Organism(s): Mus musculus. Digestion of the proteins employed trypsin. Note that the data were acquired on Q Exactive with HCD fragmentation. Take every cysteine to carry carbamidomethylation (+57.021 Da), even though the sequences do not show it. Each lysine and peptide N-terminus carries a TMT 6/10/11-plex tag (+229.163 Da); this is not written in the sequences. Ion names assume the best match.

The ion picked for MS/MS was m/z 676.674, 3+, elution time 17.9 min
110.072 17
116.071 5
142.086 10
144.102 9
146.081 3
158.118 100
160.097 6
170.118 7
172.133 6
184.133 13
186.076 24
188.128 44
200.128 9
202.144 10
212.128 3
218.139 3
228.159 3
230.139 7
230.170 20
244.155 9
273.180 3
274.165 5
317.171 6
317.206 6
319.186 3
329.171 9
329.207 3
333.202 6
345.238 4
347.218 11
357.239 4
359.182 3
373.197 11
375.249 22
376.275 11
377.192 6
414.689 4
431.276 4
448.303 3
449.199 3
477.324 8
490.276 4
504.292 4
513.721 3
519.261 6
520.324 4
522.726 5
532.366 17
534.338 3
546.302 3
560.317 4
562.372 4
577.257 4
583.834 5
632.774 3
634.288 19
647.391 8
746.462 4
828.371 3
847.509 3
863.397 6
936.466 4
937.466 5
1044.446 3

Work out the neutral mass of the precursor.
Evaluating 3 × (m/z − 1.00728) gives 2027.000 Da.

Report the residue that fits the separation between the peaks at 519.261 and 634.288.
The difference is 115.027, which corresponds to aspartate (D), residue mass 115.027.

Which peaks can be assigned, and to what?
376.275 y1 | 532.366 y3 | 647.391 y4 | 746.462 y5 | 847.509 y6 | 317.206 b1 | 519.261 b3 | 634.288 b4 | 828.371 b6 | 414.689 b6++ | 1044.446 b8 | 522.726 b8++ | 449.199 b7-H2O++ | 513.721 b8-H2O++ | 632.774 b10-H2O++ | 110.072 Imm-H | 230.170 cleaved tag

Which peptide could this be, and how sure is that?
{"SSDDHGSEHTVDGVK": "99%"}